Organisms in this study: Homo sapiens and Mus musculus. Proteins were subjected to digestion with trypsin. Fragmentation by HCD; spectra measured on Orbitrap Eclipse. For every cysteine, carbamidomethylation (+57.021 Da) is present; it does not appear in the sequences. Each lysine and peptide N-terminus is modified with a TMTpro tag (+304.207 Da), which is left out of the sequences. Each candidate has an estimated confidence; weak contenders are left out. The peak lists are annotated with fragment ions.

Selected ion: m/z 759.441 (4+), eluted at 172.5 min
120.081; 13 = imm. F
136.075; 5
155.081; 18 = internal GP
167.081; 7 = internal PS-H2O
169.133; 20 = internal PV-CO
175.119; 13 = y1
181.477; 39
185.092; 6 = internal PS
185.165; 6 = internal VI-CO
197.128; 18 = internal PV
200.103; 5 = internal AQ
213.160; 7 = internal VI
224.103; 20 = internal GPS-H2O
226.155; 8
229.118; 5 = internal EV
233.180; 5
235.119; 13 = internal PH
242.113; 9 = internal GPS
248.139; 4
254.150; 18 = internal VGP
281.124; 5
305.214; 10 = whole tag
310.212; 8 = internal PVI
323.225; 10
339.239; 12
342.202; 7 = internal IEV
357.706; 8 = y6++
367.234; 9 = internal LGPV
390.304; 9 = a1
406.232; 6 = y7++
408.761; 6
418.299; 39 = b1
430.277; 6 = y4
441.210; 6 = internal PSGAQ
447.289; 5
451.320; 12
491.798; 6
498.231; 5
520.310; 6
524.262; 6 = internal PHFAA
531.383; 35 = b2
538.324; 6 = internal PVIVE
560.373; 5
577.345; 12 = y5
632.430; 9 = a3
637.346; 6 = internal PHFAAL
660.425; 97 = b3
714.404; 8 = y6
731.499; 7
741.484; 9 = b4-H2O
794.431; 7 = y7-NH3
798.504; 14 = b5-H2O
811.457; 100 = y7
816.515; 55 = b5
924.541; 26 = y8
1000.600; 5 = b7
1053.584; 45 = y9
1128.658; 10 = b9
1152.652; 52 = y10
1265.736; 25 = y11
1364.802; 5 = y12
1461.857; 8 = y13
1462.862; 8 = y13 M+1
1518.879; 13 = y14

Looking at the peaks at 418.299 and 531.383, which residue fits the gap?
The two peaks differ by 113.084; this matches leucine or isoleucine (L/I), residue mass 113.084.

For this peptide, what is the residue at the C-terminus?
Arginine, R.

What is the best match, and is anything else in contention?
LIEVGPSGAQFLGPVIVEIPHFAALR 0.99

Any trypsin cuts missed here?
Zero missed sites.

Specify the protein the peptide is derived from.
Ankyrin-2 (Ank2, Q8C8R3, Mus musculus), residues 1030 to 1055.